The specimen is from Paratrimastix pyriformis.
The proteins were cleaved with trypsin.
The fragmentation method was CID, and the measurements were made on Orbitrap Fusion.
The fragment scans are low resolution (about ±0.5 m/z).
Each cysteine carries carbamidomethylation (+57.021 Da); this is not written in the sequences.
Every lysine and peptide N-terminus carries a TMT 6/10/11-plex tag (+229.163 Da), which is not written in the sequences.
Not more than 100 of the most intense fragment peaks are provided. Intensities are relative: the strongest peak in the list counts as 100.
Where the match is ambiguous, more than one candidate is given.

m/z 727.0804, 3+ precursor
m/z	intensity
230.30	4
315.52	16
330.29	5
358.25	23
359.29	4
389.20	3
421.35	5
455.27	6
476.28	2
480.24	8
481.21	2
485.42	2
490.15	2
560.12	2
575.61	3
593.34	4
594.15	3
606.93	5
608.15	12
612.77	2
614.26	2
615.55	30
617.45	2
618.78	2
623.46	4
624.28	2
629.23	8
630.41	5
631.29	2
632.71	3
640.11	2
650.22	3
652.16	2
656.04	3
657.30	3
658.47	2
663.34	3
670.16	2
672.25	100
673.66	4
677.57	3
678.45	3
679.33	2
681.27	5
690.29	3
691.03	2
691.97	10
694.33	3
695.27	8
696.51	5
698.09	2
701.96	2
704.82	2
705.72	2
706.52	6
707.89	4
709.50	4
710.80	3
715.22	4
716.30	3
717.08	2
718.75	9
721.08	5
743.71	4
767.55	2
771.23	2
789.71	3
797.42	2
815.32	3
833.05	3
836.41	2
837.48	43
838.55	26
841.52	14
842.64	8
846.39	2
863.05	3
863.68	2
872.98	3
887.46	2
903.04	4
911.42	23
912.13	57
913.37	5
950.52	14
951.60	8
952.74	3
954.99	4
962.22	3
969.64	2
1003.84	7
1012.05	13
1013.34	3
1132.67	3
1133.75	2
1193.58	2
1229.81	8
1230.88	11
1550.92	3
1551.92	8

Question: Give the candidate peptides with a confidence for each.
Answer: QPPAVDIPYQPDKPR
Confidence in the match: 0.99
Other candidates: -

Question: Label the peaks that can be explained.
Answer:
672.25: y9^2
837.48: b6
615.55: y8^2
838.55: b6+i
358.25: b1
911.42: y14^2
315.52: y3^2
950.52: b7
841.52: y5
608.15: y14^3
718.75: b11^2
842.64: y5+i
1229.81: y8
455.27: b2
330.29: a1
623.46: b4
359.29: b1+i
1132.67: y7
1550.92: b12
863.05: y13^2
1133.75: y7+i
969.64: y6
624.28: b4+i

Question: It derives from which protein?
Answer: Clu domain-containing protein (PAPYR_4620, A0ABQ8UJD3), residues 141 to 155.

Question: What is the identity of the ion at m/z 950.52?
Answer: m/z 950.52: b7, the first 7 residues (QPPAVDI), charge 1+.